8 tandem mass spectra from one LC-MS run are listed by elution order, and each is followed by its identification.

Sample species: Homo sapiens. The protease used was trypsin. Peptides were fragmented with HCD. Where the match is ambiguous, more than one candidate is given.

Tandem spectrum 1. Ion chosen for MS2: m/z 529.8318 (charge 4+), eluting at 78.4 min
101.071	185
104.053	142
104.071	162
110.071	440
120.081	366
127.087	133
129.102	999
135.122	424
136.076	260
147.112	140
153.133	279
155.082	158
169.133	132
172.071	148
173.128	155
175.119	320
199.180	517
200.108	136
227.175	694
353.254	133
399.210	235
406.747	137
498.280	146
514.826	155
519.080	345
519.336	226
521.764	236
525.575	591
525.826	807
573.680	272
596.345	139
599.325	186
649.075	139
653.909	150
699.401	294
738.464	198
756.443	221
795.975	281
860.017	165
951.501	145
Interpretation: [Carbamyl]-KLIKDGLIIRKPVTVHSR (99%)
Formula: C95H170N30O24; Mass error: -1.1 ppm; Explained intensity: 38%; Organism: Homo sapiens
Assigned peaks: 525.826 = precursor-17(4+) iso1, 525.575 = precursor-17(4+), 110.071 = Imm-H, 175.119 = y1, 795.975 = y14(2+), 573.680 = y15(3+), 399.210 = y3, 519.336 = b9(2+), 738.464 = y13(2+), 599.325 = y5, 860.017 = y15(2+), 498.280 = y4, 649.075 = y17(3+), 200.108 = y3(2+)

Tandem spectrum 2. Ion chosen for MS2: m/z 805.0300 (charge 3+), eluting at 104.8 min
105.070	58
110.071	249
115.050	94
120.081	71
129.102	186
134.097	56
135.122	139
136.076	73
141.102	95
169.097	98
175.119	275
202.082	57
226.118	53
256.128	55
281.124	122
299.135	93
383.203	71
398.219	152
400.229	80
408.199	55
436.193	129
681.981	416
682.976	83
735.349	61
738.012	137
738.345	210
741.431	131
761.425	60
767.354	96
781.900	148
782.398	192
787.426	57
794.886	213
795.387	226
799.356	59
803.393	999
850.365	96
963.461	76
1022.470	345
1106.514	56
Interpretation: [Carbamyl]-ASPAPGSGHPEGPGAHLDMNSLDR (90%)
Formula: C99H153N33O36S; Mass error: -8.1 ppm; Explained intensity: 37%; Organism: Homo sapiens
Assigned peaks: 1022.470 = y20(2+), 175.119 = y1, 110.071 = Imm-H, 738.345 = y22(3+) iso1, 738.012 = y22(3+), 436.193 = internal-PGSGH, 281.124 = b3-18, 850.365 = y7, 115.050 = b1, 299.135 = b3, 963.461 = y8, 735.349 = y6, 799.356 = precursor-17(3+), 202.082 = b2, 1106.514 = y22(2+), 256.128 = internal-SPA, 226.118 = internal-APG

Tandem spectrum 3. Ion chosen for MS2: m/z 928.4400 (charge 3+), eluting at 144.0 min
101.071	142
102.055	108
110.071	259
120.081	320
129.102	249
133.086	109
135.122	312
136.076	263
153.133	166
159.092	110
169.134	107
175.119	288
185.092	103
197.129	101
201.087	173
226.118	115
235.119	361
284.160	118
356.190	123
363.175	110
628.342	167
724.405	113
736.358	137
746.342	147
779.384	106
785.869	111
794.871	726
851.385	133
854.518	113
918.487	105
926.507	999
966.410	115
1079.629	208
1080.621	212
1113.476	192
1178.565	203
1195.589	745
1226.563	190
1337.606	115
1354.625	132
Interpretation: [Carbamyl]-RIPVSQPGMADPHQLFDDTSSAQSR (90%)
Formula: C116H183N37O41S; Mass error: -4.0 ppm; Explained intensity: 59%; Organism: Homo sapiens
Assigned peaks: 1195.589 = b11, 794.871 = y14(2+), 235.119 = internal-PH, 120.081 = Imm-F, 175.119 = y1, 110.071 = Imm-H, 1178.565 = b11-17, 1113.476 = y10, 1226.563 = y11, 746.342 = y13(2+), 101.071 = Imm-Q, 736.358 = y7, 851.385 = y8, 1354.625 = y12, 284.160 = internal-PVS, 1337.606 = y12-17, 966.410 = y9, 226.118 = internal-QP, 724.405 = b6, 785.869 = y14-18(2+), 363.175 = internal-PHQ, 169.134 = internal-PV-28, 779.384 = b14(2+), 197.129 = internal-PV

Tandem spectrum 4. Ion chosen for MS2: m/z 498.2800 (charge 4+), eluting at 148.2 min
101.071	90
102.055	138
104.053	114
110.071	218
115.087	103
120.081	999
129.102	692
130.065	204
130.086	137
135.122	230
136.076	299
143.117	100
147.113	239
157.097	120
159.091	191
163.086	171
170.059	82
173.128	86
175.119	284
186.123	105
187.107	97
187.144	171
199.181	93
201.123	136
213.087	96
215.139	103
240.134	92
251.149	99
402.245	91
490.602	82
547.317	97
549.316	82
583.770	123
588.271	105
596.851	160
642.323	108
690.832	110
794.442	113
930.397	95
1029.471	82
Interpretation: [Carbamyl]-FGKPDPIVSVIFKDEKK (90%)
Formula: C93H148N22O26; Mass error: -1.3 ppm; Explained intensity: 41%; Organism: Homo sapiens
Assigned peaks: 120.081 = Imm-F, 129.102 = y1-18, 147.113 = y1, 163.086 = a1, 596.851 = y10(2+), 102.055 = Imm-E, 130.086 = y1-17, 794.442 = y6, 547.317 = y9(2+)

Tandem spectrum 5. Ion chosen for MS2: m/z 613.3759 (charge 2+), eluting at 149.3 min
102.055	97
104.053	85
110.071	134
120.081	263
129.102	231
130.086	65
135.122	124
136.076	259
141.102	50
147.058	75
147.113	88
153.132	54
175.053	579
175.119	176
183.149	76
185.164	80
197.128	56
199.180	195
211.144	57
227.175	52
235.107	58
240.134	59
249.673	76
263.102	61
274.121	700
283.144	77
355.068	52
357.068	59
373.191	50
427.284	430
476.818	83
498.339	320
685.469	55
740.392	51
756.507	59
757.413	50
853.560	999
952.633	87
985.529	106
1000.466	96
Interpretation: [Carbamyl]-MVVPAALKVVR (99%)
Formula: C55H100N16O13S; Mass error: -0.3 ppm; Explained intensity: 55%
Assigned peaks: 853.560 = y8, 274.121 = b2, 175.053 = b1, 427.284 = y8(2+), 175.119 = y1, 952.633 = y9, 104.053 = Imm-M, 476.818 = y9(2+), 147.058 = a1, 756.507 = y7, 240.134 = internal-PAA, 197.128 = internal-VP, 685.469 = y6, 373.191 = b3

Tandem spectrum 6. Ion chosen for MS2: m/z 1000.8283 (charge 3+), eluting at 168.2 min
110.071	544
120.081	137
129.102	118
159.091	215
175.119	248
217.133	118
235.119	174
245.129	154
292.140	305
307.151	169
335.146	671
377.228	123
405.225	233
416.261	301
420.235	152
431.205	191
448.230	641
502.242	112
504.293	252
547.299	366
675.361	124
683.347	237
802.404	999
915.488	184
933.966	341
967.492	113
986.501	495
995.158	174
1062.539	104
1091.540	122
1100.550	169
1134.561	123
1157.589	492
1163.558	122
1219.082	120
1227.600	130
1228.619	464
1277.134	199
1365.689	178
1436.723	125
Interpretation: [Carbamyl]-GPHLVQSDGTVPFWAHAGNAIPSSDQIR (99%)
Formula: C132H198N40O41; Mass error: -0.2 ppm; Explained intensity: 82%; Organism: Homo sapiens
Assigned peaks: 802.404 = y7, 335.146 = b3, 448.230 = b4, 110.071 = Imm-H, 1157.589 = y11, 1228.619 = y12, 547.299 = b5, 933.966 = y17(2+), 416.261 = y3, 175.119 = y1, 683.347 = y13(2+), 159.091 = Imm-W, 1277.134 = y24(2+), 431.205 = internal-PFW, 915.488 = y8, 1365.689 = y13, 995.158 = precursor-17(3+), 235.119 = internal-PH, 307.151 = a3, 245.129 = internal-PF, 420.235 = a4, 120.081 = Imm-F, 1227.600 = y23(2+), 1436.723 = y14, 675.361 = b6, 1134.561 = b11, 1163.558 = y22(2+), 1219.082 = y23-17(2+), 217.133 = internal-PF-28, 967.492 = y27(3+), 502.242 = internal-PFWA, 1062.539 = y20(2+)

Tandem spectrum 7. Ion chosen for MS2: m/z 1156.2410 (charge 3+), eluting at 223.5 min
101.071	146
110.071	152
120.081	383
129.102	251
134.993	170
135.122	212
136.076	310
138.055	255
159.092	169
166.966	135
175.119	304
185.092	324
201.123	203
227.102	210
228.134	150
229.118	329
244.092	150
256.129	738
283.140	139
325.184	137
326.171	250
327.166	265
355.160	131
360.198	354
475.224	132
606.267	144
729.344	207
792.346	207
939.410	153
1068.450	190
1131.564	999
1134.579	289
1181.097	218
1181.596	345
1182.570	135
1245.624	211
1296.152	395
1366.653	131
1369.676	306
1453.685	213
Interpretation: LDLGSNEFTEVPEVLEQLSGLKEFWMDANR (90%)
Formula: C154H236N38O51S; Mass error: +7.2 ppm; Explained intensity: 63%; Organism: Homo sapiens
Assigned peaks: 1131.564 = y19(2+), 1296.152 = y22(2+), 120.081 = Imm-F, 360.198 = y3, 1181.596 = y20(2+) iso1, 229.118 = b2, 1369.676 = y23(2+), 175.119 = y1, 326.171 = internal-EVP, 1181.097 = y20(2+), 1453.685 = y12, 1245.624 = y21(2+), 227.102 = internal-PE, 792.346 = y6, 729.344 = b7, 201.123 = a2, 1068.450 = y8, 159.092 = Imm-W, 939.410 = y7, 244.092 = internal-NE, 101.071 = Imm-Q, 606.267 = y5, 475.224 = y4, 1366.653 = y11

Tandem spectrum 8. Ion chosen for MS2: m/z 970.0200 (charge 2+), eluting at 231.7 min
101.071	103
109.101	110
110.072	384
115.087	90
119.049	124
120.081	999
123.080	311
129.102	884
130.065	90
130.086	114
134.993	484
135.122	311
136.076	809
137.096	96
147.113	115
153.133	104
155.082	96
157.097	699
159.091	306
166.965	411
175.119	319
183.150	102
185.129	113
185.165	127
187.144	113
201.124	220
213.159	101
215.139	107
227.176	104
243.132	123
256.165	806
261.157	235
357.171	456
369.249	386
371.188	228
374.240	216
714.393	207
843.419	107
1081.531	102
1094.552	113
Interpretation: [Carbamyl]-IVLFDTLLEEYSVLNK (90%)
Formula: C90H143N19O28; Mass error: -4.9 ppm; Explained intensity: 54%; Organism: Homo sapiens
Assigned peaks: 120.081 = Imm-F, 129.102 = a1, 136.076 = Imm-Y, 256.165 = b2, 157.097 = b1, 369.249 = b3, 261.157 = y2, 374.240 = y3, 185.165 = internal-VL-28, 243.132 = internal-LE, 147.113 = y1, 130.086 = y1-17, 187.144 = internal-TL-28, 215.139 = internal-TL, 227.176 = internal-LL, 213.159 = internal-VL